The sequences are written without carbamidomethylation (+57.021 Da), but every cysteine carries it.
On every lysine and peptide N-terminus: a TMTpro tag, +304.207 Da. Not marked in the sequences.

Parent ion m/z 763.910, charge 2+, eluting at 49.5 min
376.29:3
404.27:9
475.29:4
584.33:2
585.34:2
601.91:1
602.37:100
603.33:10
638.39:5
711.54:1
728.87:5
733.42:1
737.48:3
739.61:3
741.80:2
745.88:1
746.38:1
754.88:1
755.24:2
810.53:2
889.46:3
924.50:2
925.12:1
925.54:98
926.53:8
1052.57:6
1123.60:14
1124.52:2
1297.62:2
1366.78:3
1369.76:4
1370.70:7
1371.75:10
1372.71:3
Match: VAYTADPTQTR - near certain
Formula: C60[13C]7H108N16[15N]2O22 | Share of listed intensity explained: 83% | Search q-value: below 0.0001 | Protein match: Aminopeptidase N (KY5_1178, A0A291Q3X4) | Residues: 141-151 | Protein's organism: Streptomyces formicae | Measured neutral mass: 1525.805 Da | Order not fixed by the main ion series: V1-A2, P7-T8, Q9-R11
Identified fragments:
376.29:3 = a1
404.27:9 = y3
475.29:4 = b2
584.33:2 = y5-H2O
585.34:2 = ?
601.91:1 = ?
602.37:100 = y5
603.33:10 = y5 iso1
638.39:5 = b3
711.54:1 = ?
728.87:5 = ?
733.42:1 = ?
737.48:3 = ?
739.61:3 = b4
741.80:2 = ?
745.88:1 = ?
746.38:1 = ?
754.88:1 = ?
755.24:2 = ?
810.53:2 = b5
889.46:3 = y8
924.50:2 = ?
925.12:1 = ?
925.54:98 = b6
926.53:8 = b6 iso1
1052.57:6 = y9
1123.60:14 = y10 or b8
1124.52:2 = ?
1297.62:2 = ?
1366.78:3 = ?
1369.76:4 = ?
1370.70:7 = ?
1371.75:10 = ?
1372.71:3 = ?

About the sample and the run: Sample species: Streptomyces formicae. Experimental condition: material: whole-cell biomass; medium: SFM agar; time: 5 days growth. Digestion of the proteins employed trypsin. Acquisition: CID on Orbitrap Eclipse. MS2 resolution: low (0.5 m/z tolerance).